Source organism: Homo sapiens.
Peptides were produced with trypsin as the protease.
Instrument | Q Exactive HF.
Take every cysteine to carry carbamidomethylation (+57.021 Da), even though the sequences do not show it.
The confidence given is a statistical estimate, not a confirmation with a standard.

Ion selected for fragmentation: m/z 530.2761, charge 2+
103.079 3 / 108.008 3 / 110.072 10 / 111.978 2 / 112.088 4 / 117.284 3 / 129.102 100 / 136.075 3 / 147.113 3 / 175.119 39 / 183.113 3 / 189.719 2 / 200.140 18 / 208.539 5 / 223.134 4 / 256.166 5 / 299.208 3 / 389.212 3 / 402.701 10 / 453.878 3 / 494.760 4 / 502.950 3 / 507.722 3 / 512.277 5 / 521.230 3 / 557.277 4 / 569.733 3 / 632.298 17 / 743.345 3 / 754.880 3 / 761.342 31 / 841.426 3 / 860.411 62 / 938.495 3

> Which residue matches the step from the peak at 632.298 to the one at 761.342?
Measured gap 129.044 versus residue mass 129.043: a match to glutamate (E).

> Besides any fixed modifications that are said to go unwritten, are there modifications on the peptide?
Nope.

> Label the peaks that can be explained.
112.09  imm(R-NH3)
175.12  y1
183.11  b2-NH3
200.14  b2
299.21  b3
389.21  y3
494.76  y8 2+
632.30  y5
761.34  y6
860.41  y7

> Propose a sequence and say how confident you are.
AKVENEVDR (high, 99%)

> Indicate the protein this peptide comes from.
Tetraspanin-3 (TSPAN3, O60637), residues 109 to 117.

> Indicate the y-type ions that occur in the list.
y1, y3, y5, y6, y7 and y8.

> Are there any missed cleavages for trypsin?
Total missed: 1 (after K2).

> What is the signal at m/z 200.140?
Identity of m/z 200.140: b2 - the first 2 residues (AK), charge 1+.